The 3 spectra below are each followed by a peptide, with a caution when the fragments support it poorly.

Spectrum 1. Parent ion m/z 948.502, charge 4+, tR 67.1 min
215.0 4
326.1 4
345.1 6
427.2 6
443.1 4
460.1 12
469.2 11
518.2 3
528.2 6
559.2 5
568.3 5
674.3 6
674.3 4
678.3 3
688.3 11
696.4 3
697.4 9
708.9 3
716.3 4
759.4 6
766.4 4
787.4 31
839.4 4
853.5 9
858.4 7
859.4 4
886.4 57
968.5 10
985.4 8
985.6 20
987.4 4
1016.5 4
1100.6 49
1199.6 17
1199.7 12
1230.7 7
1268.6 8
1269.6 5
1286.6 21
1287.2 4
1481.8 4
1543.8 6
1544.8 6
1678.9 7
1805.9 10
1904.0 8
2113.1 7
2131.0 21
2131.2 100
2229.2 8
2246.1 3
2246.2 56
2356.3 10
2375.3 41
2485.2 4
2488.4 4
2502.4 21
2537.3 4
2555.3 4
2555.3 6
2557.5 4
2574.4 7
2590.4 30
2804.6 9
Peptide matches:
1) EFVGKPTILDTINKTELAC(+57.02)NNTVIGSQMQLQLGR isolated at M+2, tentative
2) EFVGKPTILDTINKTELAC(+57.02)N(+0.98)NTVIGSQMQLQLGR isolated at M+1, speculative
3) EFVGKPTILDTIN(+0.98)KTELAC(+57.02)NNTVIGSQMQLQLGR isolated at M+1, speculative
A deamidated peptide is hard to tell from a heavier isotope of the unmodified one.
Protein's organism: Homo sapiens | Neutral mass: 3789.979 Da (M+2 peak)
Interpreted peaks, assuming the first: 215.0 -> y2-NH3 | 345.1 -> y3 | 559.2 -> y10²⁺ | 568.3 -> y5-H2O | 696.4 -> y6-H2O | 697.4 -> y6-NH3 | 759.4 -> b7 | 787.4 -> b21³⁺ | 968.5 -> b9-NH3 | 985.6 -> b9 | 1100.6 -> b10 | 1199.7 -> b33-H2O³⁺ | 1286.6 -> a12 or y23-NH3²⁺ | 1678.9 -> y30²⁺ | 2113.1 -> b19-H2O | 2131.2 -> b19 | 2804.6 -> y25

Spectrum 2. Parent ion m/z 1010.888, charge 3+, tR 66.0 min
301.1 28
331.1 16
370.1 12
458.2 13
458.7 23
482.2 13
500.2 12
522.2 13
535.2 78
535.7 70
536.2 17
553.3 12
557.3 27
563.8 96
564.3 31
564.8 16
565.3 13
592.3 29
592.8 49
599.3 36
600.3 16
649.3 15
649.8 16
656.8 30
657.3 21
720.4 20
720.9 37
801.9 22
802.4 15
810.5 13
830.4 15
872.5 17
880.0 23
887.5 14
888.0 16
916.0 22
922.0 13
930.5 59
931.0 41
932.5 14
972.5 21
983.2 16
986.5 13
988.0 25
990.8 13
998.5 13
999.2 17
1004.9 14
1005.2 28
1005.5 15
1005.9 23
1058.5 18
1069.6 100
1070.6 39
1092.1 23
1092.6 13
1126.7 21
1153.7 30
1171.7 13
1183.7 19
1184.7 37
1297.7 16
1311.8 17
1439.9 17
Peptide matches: no reliable match
Neutral mass: 3029.642 Da

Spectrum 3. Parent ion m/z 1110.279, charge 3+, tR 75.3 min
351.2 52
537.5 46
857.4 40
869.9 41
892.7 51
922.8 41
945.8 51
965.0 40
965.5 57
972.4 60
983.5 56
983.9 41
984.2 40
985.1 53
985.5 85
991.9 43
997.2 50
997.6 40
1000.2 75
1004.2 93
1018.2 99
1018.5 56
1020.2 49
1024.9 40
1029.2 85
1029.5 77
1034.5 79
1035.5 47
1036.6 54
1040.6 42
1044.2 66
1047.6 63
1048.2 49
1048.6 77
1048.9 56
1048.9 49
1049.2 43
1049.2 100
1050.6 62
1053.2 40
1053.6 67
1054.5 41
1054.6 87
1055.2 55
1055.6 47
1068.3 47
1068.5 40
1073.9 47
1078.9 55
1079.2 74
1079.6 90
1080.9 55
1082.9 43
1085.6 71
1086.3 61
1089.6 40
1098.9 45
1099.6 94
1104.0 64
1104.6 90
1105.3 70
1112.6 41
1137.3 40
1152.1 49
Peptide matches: no peptide assigned
Neutral mass: 3327.815 Da

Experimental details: Species sampled: Homo sapiens. FreeStyle 293-F lysates; anti-FLAG (or streptavidin) enrichment on AssayMap Bravo; reduction, alkylation, trypsin/Lys-C digest; nanoElute C18 80 min gradient on timsTOF Pro, DDA-PASEF and DIA-PASEF; Mascot search and Skyline quantification. Proteins were digested with trypsin. Fragment tolerance: 0.5 m/z.